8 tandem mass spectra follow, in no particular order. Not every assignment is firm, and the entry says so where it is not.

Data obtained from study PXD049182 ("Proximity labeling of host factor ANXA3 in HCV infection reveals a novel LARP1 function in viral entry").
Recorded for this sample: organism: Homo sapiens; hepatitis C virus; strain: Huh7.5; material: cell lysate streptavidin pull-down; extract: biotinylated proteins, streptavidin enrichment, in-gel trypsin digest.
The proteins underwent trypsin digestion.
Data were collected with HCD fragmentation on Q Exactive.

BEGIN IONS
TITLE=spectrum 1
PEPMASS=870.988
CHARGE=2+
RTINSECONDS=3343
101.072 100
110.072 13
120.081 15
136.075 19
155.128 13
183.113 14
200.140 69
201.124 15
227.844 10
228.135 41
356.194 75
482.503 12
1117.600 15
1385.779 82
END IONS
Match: NLQPASEYTVSLVAIK[+8.0142]
P(correct): 0.60
Other candidates: n/a
Identified fragments:
ion	m/z
imm(Q)	101.07
imm(Y)	136.08
y1	155.13
int. TV-H2O	183.11
a2	200.14
int. TV	201.12
b2	228.14
b3	356.19
y13	1385.78

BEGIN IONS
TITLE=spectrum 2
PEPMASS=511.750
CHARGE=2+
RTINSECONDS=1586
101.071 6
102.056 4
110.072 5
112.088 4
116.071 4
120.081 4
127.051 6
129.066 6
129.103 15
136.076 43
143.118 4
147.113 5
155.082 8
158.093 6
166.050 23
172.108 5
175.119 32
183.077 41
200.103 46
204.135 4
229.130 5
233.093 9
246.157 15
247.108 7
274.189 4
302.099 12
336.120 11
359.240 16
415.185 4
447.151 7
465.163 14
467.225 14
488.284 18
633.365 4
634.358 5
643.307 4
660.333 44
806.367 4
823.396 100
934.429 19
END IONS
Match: AQYD[+57.0215]ELAR
P(correct): 0.75
Other candidates: n/a
Identified fragments:
ion	m/z
imm(Q)	101.07
imm(E)	102.06
imm(R-NH3)	112.09
imm(Y)	136.08
y1-NH3	158.09
a2	172.11
y1	175.12
b2-NH3	183.08
b2	200.10
y2-NH3	229.13
y2	246.16
int. D[+57.0215]E	302.10
int. YD[+57.0215]	336.12
y3	359.24
int. D[+57.0215]EL	415.19
int. YD[+57.0215]E-H2O	447.15
int. YD[+57.0215]E	465.16
y7-H2O 2+	467.23
y4	488.28
y5-NH3	643.31
y5	660.33
y6-NH3	806.37
y6	823.40
y7-NH3	934.43

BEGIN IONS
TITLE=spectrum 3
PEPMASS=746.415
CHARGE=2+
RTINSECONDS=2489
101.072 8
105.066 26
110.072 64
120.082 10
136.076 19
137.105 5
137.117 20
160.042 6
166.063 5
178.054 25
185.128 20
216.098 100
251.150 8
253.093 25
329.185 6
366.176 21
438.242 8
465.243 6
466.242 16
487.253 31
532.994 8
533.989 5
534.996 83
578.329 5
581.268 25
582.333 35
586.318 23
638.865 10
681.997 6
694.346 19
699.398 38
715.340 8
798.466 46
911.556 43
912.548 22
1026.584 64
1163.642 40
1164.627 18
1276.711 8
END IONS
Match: SQIHDIVLVGGSTR[+10.0083]
P(correct): 0.99
Other candidates: n/a
From protein: Heat shock cognate 71 kDa protein (HSPA8, P11142)
Identified fragments:
ion	m/z
imm(Q)	101.07
imm(H)	110.07
y1	185.13
b2	216.10
int. IH	251.15
int. HD	253.09
b3	329.19
int. IHD	366.18
int. HDIV	465.24
b4	466.24
y5	487.25
b5	581.27
y11 2+	582.33
y6	586.32
y12 2+	638.87
b6	694.35
y7	699.40
y8	798.47
y9	911.56
y10	1026.58
y11	1163.64
y12	1276.71

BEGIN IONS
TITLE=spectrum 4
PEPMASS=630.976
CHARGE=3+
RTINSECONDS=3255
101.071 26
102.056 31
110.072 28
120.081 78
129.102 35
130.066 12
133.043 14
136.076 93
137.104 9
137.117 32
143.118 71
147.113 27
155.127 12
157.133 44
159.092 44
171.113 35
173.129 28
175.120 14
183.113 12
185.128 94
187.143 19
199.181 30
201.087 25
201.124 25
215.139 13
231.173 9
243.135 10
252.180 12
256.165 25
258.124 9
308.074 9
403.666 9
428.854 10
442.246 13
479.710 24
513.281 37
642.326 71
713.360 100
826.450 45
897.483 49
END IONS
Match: AVC[+57.0215]M[+15.9949]LSNTTAIAEAWAR[+10.0083]
P(correct): 0.99
Other candidates: n/a
Identified fragments:
ion	m/z
imm(E)	102.06
imm(C(cam))	133.04
a2	143.12
imm(W)	159.09
b2	171.11
int. LS-CO	173.13
int. LS-H2O	183.11
y1	185.13
int. AE	201.09
int. LS	201.12
y2	256.17
int. AW	258.12
int. C[+57.0215]M[+15.9949]	308.07
y3	442.25
y4	513.28
y5	642.33
y6	713.36
y7	826.45
y8	897.48

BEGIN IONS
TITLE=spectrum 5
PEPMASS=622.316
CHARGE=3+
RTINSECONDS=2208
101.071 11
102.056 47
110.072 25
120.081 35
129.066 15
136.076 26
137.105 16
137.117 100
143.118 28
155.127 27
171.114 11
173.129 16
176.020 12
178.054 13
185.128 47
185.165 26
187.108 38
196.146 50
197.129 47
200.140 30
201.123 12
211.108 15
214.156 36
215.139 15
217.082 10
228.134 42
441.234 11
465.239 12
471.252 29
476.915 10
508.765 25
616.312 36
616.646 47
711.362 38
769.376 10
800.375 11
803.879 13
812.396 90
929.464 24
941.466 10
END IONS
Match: QISDGER[+10.0083]EELNLTANR[+10.0083]
P(correct): 0.40
Other candidates: n/a
Identified fragments:
ion	m/z
a1	101.07
imm(E)	102.06
y1	185.13
a2	214.16
y4	471.25
precursor-H2O 3+	616.31
precursor-NH3 3+	616.65
y12 2+	711.36
y14-NH3 2+	803.88
y14 2+	812.40

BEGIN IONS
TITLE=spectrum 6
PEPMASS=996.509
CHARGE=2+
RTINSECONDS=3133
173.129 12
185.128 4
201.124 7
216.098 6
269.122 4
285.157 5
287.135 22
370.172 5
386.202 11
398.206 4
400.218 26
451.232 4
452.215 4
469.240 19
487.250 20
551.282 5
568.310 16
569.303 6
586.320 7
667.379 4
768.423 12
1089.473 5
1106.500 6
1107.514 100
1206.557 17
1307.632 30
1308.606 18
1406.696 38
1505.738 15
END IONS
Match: TVTNAVVTVPAYFNDSQR[+10.0083]
P(correct): 0.90
Other candidates: n/a
From protein: Heat shock cognate 71 kDa protein (HSPA8, P11142)
Identified fragments:
ion	m/z
a2	173.13
y1	185.13
b2	201.12
int. TN	216.10
int. TNA-H2O	269.12
int. NAV	285.16
int. TNA	287.14
int. VTNA	386.20
b4-H2O	398.21
y3	400.22
b5-H2O	469.24
b5	487.25
b6-H2O	568.31
b6-NH3	569.30
b6	586.32
b7-H2O	667.38
b8-H2O	768.42
y9	1107.51
y11	1307.63
y12	1406.70

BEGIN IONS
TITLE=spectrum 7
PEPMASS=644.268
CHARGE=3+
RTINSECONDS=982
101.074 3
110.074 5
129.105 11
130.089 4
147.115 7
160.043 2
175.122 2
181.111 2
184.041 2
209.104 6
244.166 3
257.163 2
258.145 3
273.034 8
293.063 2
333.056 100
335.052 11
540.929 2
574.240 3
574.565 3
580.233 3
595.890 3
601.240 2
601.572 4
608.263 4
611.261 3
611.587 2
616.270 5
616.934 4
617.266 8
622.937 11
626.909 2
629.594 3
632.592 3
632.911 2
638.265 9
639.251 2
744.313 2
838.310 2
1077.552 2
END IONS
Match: ERNTDQASM[+15.9949]PDNTAAQK + a calcium ion in place of two protons (+37.947 Da) (site open)
P(correct): 0.40
Other candidates: n/a
Identified fragments:
ion	m/z
y1-NH3	130.09
y1	147.12
y2-H2O	257.16
y2-NH3	258.15
b5	616.27
precursor-CH4SO 3+	622.94
precursor-H2O 3+	638.27
b6	744.31

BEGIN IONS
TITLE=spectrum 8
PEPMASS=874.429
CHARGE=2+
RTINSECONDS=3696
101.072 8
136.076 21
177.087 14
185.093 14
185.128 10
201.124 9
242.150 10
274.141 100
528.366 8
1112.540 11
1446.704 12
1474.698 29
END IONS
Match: ENDFDR[+10.0083]LVLQYAPSA
P(correct): 0.60
Other candidates: n/a
Identified fragments:
ion	m/z
imm(Q)	101.07
imm(Y)	136.08
y2	177.09
int. PS	185.09
int. LQ	242.15
y3	274.14
b9	1112.54
b12	1474.70